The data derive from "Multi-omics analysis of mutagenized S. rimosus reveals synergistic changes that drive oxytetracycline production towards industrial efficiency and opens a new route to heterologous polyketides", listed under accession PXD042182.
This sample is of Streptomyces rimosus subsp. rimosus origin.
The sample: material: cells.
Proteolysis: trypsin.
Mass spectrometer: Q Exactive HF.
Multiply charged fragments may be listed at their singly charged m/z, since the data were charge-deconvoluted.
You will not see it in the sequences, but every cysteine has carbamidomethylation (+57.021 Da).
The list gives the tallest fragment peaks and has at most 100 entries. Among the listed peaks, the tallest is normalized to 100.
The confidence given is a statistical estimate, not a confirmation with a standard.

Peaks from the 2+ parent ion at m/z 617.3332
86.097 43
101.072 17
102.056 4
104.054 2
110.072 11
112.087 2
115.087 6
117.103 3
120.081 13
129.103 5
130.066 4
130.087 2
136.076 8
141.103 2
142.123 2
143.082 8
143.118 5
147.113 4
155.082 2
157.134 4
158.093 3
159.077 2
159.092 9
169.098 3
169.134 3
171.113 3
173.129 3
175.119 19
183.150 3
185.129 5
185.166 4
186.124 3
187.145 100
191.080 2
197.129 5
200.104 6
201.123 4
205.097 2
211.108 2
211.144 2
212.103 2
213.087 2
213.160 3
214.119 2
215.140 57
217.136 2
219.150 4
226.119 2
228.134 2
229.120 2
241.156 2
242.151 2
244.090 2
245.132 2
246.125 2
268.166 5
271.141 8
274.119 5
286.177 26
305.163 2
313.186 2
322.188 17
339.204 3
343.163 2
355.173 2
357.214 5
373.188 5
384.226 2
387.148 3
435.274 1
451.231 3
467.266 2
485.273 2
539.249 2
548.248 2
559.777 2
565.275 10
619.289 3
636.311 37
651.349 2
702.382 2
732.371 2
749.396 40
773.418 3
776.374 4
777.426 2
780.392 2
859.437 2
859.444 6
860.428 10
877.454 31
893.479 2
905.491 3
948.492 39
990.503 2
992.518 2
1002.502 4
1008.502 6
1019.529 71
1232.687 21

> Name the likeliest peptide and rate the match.
TLAAQLANEFR - 0.99

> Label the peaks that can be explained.
175.119 -> y1, 322.188 -> y2, 451.231 -> y3, 565.275 -> y4, 636.311 -> y5, 749.396 -> y6, 877.454 -> y7, 948.492 -> y8, 1019.529 -> y9, 215.140 -> b2, 286.177 -> b3, 357.214 -> b4, 485.273 -> b5, 158.093 -> y1-NH3, 305.163 -> y2-NH3, 548.248 -> y4-NH3, 619.289 -> y5-NH3, 732.371 -> y6-NH3, 859.444 -> y7-H2O, 860.428 -> y7-NH3, 1002.502 -> y9-NH3, 197.129 -> b2-H2O, 268.166 -> b3-H2O, 339.204 -> b4-H2O, 467.266 -> b5-H2O, 187.145 -> a2, 115.087 -> internal-AA-CO, 143.082 -> internal-AA, 157.134 -> internal-LA-CO, 185.129 -> internal-LA, 200.104 -> internal-AQ, 242.151 -> internal-QL, 271.141 -> internal-AAQ, 313.186 -> internal-AQL, 384.226 -> internal-LAAQ, 86.097 -> imm. L/I, 101.072 -> imm. Q, 102.056 -> imm. E, 112.087 -> imm. R-NH3, 120.081 -> imm. F

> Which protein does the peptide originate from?
UvrABC system protein B (uvrB, A0ABY3Z926), residues 106 to 116.